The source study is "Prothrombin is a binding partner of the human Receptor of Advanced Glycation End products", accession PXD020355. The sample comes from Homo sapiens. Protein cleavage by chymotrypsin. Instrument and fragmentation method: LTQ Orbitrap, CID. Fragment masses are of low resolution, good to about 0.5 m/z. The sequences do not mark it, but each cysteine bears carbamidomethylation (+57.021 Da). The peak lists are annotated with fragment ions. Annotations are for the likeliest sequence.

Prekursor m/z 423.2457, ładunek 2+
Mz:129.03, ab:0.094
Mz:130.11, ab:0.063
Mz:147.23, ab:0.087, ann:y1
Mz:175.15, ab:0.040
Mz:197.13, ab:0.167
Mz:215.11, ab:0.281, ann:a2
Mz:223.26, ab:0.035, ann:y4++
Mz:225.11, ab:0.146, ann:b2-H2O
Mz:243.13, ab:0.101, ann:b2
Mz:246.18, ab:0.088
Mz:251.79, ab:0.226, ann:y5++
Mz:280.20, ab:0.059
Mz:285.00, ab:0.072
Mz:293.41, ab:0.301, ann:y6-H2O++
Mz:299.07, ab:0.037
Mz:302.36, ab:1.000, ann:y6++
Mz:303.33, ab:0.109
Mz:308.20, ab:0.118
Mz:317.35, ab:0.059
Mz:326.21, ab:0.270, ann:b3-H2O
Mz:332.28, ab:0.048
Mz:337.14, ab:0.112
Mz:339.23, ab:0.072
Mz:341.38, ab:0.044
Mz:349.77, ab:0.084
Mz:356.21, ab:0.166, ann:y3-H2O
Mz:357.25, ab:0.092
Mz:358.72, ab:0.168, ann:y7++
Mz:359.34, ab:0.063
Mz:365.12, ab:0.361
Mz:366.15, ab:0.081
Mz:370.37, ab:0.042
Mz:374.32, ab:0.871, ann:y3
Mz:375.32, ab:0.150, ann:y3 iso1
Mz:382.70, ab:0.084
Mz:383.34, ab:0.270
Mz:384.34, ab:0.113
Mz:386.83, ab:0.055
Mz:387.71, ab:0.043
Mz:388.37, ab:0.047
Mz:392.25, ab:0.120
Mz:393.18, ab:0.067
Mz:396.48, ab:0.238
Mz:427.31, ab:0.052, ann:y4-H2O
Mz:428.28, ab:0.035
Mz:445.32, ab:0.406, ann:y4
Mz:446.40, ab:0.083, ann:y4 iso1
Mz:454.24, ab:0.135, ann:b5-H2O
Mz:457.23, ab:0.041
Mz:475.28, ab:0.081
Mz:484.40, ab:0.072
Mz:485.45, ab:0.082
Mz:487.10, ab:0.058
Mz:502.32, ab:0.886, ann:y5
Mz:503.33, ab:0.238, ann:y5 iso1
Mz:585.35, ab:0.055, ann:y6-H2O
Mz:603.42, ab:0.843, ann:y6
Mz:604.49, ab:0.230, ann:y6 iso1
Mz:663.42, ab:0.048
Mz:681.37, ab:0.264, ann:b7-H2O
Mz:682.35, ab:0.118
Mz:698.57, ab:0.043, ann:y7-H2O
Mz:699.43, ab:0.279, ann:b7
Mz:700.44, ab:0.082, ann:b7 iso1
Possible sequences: {"ELTGAARK": "99%"}
Molecular formula: C35H64N12O12
Calculated monoisotopic mass: 844.4767 Da
Precursor error: +0.2 ppm
Intensity explained: 68%
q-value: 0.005
Taxon: Homo sapiens
Termini: one end was not made by the enzyme